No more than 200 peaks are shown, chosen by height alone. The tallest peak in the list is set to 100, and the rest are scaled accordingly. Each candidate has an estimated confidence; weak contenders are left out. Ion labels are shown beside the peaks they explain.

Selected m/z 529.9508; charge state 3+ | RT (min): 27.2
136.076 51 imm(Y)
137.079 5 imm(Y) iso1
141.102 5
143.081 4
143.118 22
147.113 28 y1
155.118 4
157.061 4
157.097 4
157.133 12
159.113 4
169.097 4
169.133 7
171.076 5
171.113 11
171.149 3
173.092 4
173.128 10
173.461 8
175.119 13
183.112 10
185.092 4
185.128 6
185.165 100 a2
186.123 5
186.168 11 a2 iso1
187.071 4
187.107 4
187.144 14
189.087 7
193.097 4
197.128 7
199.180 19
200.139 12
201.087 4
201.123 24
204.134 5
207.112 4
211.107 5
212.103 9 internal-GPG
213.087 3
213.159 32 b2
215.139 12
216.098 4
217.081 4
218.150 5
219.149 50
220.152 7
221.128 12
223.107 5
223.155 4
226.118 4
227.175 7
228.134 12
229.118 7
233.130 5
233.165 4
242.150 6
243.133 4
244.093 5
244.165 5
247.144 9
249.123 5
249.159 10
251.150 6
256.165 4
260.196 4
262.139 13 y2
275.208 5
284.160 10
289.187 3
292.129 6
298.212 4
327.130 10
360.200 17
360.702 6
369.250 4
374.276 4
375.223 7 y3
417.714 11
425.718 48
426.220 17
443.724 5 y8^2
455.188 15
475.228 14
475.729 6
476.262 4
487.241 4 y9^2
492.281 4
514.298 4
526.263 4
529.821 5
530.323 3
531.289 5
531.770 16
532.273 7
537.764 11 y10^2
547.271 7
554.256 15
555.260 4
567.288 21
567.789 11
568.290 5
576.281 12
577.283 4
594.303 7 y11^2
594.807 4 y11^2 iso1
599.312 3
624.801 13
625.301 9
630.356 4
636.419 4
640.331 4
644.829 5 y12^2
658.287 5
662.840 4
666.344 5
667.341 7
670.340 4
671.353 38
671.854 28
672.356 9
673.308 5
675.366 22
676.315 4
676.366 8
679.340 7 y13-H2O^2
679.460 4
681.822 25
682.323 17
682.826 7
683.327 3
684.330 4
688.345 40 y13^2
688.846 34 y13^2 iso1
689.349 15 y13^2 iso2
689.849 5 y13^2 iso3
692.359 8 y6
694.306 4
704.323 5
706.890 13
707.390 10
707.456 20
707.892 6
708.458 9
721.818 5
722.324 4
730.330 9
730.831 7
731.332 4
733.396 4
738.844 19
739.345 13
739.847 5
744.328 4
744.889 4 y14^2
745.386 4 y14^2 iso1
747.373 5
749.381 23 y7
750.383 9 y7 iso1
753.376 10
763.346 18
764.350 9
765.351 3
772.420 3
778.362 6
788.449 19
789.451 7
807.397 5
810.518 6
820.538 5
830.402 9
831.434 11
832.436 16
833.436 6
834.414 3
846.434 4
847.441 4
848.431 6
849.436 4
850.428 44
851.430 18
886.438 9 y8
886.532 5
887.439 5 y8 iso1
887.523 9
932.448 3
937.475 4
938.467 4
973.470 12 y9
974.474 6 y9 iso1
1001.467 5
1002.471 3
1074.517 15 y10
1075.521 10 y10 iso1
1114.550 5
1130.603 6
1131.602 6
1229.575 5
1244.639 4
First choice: VISTITSHGPGYLDK [99%]
Mods: none; Chemical formula: C71H114N18O23; Calculated mass: 1586.8304 Da; Share of listed intensity explained: 26%; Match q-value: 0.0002

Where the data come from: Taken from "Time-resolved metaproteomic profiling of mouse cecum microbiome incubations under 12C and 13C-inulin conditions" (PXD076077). Digestion was done with trypsin. Spectra were recorded on Orbitrap Fusion using HCD fragmentation.